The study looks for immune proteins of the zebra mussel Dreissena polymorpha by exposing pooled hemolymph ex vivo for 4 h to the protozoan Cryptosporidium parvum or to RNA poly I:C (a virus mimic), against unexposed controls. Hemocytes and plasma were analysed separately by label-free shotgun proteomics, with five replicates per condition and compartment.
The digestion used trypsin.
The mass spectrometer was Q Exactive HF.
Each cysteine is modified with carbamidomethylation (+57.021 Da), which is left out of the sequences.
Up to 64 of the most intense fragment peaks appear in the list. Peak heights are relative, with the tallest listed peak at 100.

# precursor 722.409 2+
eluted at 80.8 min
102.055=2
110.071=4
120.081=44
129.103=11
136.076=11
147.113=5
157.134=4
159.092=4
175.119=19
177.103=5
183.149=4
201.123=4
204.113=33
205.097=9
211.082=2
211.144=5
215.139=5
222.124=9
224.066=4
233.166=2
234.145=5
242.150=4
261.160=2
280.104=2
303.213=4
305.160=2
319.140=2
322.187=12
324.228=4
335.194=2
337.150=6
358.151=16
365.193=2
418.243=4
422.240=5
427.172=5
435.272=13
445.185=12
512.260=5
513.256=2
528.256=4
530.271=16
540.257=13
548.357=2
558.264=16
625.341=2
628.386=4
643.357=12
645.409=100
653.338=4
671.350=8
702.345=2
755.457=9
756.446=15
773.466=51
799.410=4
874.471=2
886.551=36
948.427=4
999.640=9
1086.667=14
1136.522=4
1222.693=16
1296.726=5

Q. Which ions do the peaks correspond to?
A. 175.119 [y1 +R] | 322.187 [y2 +F] | 435.272 [y3 +L] | 548.357 [y4 +I] | 645.409 [y5 +P] | 773.466 [y6 +Q] | 886.551 [y7 +I] | 999.640 [y8 +L] | 1086.667 [y9 +S] | 205.097 [b2 +FG] | 358.151 [b3 +H[Oxidation]] | 445.185 [b4 +S] | 558.264 [b5 +L] | 671.350 [b6 +I] | 799.410 [b7 +Q] | 305.160 [y2-17] | 418.243 [y3-17] | 628.386 [y5-17] | 756.446 [y6-17] | 1222.693 [y10-17] | 427.172 [b4-18] | 540.257 [b5-18] | 653.338 [b6-18] | 177.103 [a2] | 530.271 [a5] | 643.357 [a6] | 183.149 [int. PI-28] | 201.123 [int. SL] | 211.082 [int. GH[Oxidation]] | 211.144 [int. PI] | 233.166 [int. LF-28] | 242.150 [int. IQ] | 261.160 [int. LF] | 324.228 [int. PIL] | 110.071 [immonium H] | 120.081 [immonium F]

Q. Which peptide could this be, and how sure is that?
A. FGH[Oxidation]SLIQPILFR
Est. probability: 90%
Close rivals: n/a

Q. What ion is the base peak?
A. m/z 645.409: y5, the last 5 residues (PILFR), charge 1+.

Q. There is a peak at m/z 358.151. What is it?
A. Ion: b3. m/z: 358.151. Corresponds to the first 3 residues (FGH), charge 1+.

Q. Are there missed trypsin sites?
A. There are none.

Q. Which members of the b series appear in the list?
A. b2, b3, b4, b5, b6 and b7.